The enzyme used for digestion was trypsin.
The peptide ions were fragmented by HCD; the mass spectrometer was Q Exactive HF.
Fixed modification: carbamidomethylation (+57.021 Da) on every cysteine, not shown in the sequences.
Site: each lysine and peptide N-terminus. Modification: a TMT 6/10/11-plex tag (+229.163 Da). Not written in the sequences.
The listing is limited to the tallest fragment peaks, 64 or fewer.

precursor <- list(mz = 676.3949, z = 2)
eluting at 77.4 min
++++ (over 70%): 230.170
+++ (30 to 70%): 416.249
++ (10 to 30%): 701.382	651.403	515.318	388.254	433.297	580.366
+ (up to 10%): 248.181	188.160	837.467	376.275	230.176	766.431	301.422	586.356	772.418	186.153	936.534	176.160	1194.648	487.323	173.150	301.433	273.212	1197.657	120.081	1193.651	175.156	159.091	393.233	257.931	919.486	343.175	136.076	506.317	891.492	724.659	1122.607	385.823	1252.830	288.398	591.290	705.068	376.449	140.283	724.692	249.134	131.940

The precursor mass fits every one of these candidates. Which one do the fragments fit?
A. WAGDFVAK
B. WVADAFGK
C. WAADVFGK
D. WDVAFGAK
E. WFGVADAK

WVADAFGK, labeled B. Matched b and y fragment ions: 3 for A, 13 for B, 7 for C, 5 for D and 3 for E.

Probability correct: 99%
Ions assigned: 230.170 -> tag ion | 416.249 -> b1 | 701.382 -> b4 | 651.403 -> y4 | 515.318 -> b2 | 388.254 -> a1 | 433.297 -> y2 | 580.366 -> y3 | 837.467 -> y6 | 376.275 -> y1 | 766.431 -> y5 | 586.356 -> b3 | 772.418 -> b5 | 936.534 -> y7 | 487.323 -> a2 | 120.081 -> imm. F | 159.091 -> imm. W | 919.486 -> b6 | 891.492 -> a6